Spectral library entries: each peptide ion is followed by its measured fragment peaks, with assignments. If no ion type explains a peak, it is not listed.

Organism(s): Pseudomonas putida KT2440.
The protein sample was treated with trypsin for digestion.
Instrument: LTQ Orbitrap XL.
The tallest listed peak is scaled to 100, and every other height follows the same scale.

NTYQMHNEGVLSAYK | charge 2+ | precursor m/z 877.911
129.102 27 y1-H2O+
130.086 7 y1-NH3+
136.075 100 imm. Y
147.112 43 y1+
188.102 16 a2+
216.098 57 b2+
292.129 15 int(YQ)
310.176 80 y2+
379.157 7 b3+
381.212 29 y3+
468.244 61 y4+
507.220 16 b4+
581.329 30 y5+
737.418 7 y7+
770.364 45 y13++
869.400 71 precursor-NH3++
980.496 46 y9+
1117.565 84 y10+
1174.490 33 b10+
1248.593 56 y11+
1287.584 8 b11+
1376.659 16 y12+
1445.651 7 b13+
ID confidence: 0.99

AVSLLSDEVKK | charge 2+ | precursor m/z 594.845
84.081 10 imm. K-NH3
86.097 22 imm. L/I
129.102 43 y1-H2O+
143.118 100 a2+
147.113 27 y1+
171.113 49 b2+
173.129 15 int(SL-CO)
201.123 14 int(SL)
240.135 15 b3-H2O+
258.146 18 b3+
509.791 23 y9++
705.376 40 y6+
818.461 43 y7+
1018.578 52 y9+
ID confidence: 0.99

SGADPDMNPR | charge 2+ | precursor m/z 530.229
117.065 3 a2+
145.060 55 b2+
216.097 40 b3+
244.092 5 int(GAD)
272.170 6 y2+
331.123 29 b4+
365.169 47 y6++
517.253 19 y4+
632.280 10 y5+
729.332 100 y6+
844.363 6 y7+
ID confidence: 0.99